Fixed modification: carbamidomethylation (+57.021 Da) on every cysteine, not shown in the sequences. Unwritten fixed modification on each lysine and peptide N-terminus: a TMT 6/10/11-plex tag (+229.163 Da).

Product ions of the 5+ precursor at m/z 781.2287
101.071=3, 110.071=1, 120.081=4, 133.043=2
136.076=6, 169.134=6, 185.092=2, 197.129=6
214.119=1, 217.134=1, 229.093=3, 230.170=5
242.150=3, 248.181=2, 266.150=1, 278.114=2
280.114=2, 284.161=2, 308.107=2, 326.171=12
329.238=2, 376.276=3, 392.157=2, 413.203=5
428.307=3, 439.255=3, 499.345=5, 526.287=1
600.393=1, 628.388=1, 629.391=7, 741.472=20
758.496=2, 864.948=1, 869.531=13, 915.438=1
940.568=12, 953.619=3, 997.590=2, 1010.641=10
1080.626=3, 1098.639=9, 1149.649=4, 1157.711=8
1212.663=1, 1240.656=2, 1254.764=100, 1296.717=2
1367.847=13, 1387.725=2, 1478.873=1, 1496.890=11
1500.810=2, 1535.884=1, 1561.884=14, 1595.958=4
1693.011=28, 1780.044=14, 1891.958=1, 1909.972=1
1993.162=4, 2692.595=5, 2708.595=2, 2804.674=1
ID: VVAELQAGTCFINNYNVSPVELPFGGYKK
Match probability: 0.99
Modifications: only the fixed ones
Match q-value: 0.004
From protein: 4-trimethylaminobutyraldehyde dehydrogenase (ALDH9A1, P49189)
Protein's organism: Homo sapiens
Observed mass: 3901.107 Da
Order not shown by the fragments: C10-Y15, N16-V17, G26-K28
Peak labels: 376.28 -> y1 | 953.62 -> y4 | 1010.64 -> y5 | 1157.71 -> y6 | 1254.76 -> y7 | 1367.85 -> y8 | 1496.89 -> y9 | 1595.96 -> y10 | 1693.01 -> y11 | 1780.04 -> y12 | 1993.16 -> y14 | 329.24 -> b1 | 428.31 -> b2 | 499.35 -> b3 | 628.39 -> b4 | 741.47 -> b5 | 869.53 -> b6 | 940.57 -> b7 | 997.59 -> b8 | 1098.64 -> b9 | 1909.97 -> b15 | 1478.87 -> y9-H2O | 1080.63 -> b9-H2O | 1240.66 -> b10-H2O | 1387.73 -> b11-H2O | 1500.81 -> b12-H2O | 1891.96 -> b15-H2O | 600.39 -> a4 | 169.13 -> internal PV-CO | 185.09 -> internal SP | 197.13 -> internal PV | 214.12 -> internal NV | 229.09 -> internal NN | 242.15 -> internal LQ | 266.15 -> internal VSP-H2O | 278.11 -> internal NY | 280.11 -> internal CF-CO | 284.16 -> internal VSP | 308.11 -> internal CF | 326.17 -> internal PVE | 392.16 -> internal NNY | 413.20 -> internal SPVE | 439.26 -> internal PVEL | 101.07 -> immonium Q | 120.08 -> immonium F | 133.04 -> immonium C(cam) | 136.08 -> immonium Y | 230.17 -> tag ion

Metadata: The sample material stems from Homo sapiens. The sample: material: esophageal biopsy; multiplexed: Barrett's esophagus, paired adjacent normal and non-Barrett's control biopsies. The protease here was trypsin. MS/MS acquired on Q Exactive HF-X. The peak lists were processed by MaxQuant, which moves fragments of known charge to their 1+ m/z.